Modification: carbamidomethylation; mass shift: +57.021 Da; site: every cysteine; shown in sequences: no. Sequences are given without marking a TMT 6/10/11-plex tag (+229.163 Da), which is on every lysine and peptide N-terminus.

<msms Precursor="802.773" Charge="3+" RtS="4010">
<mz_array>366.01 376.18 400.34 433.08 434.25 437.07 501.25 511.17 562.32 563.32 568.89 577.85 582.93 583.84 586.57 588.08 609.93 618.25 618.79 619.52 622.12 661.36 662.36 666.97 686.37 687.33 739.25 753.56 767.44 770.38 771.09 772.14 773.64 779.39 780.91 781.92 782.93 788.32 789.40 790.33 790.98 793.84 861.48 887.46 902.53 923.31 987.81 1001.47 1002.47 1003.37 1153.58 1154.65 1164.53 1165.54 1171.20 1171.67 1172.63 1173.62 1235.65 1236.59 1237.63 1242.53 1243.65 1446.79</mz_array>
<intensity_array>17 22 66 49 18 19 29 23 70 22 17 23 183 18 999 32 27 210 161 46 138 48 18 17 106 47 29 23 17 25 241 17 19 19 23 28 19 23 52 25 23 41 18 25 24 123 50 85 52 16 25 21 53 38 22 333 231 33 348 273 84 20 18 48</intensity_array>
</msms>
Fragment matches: 376.18 [y1 +K], 562.32 [y3 +EG], 661.36 [y4 +V], 789.40 [y5 +Q], 902.53 [y6 +L], 1171.67 [y9 +PN(deam)G], 586.57 [y9^2], 622.12 [y10^2 +A], 686.37 [b5], 1001.47 [b8 +ISD], 1164.53 [b9 +Y], 582.93 [b9^2], 1235.65 [b10 +A], 618.25 [b10^2], 1153.58 [y9-H2O], 887.46 [y15-H2O^2], 563.32 [y3 13C], 662.36 [y4 13C], 687.33 [b5 13C], 790.33 [y5 13C], 1002.47 [b8 13C], 1154.65 [y9-H2O 13C], 1165.54 [b9 13C], 1172.63 [y9 13C], 1236.59 [b10 13C]
Peptide call: LNSAAISDYAPN(deam)GLQVEGK (strong)
PTMs: deamidation on N12
Molecular formula: C100[13C]8H174N24[15N]2O35
Intensity explained: 69%
Bond coverage: 9 of 18
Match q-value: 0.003
Protein: GTP cyclohydrolase 1 type 2 homolog (ybgI, P0AFP8)
Organism: Escherichia coli
Neutral mass: 2405.297 Da

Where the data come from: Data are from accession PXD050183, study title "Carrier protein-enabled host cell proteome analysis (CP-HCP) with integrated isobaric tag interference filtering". The sample was obtained from Escherichia coli. Recorded for this sample: strain: DH5-alpha; material: cell lysate digest; medium: LB broth. Proteins were digested with trypsin. MS instrument: Orbitrap Fusion | fragmentation: CID. Low-resolution MS/MS; allow 0.5 m/z on fragment masses.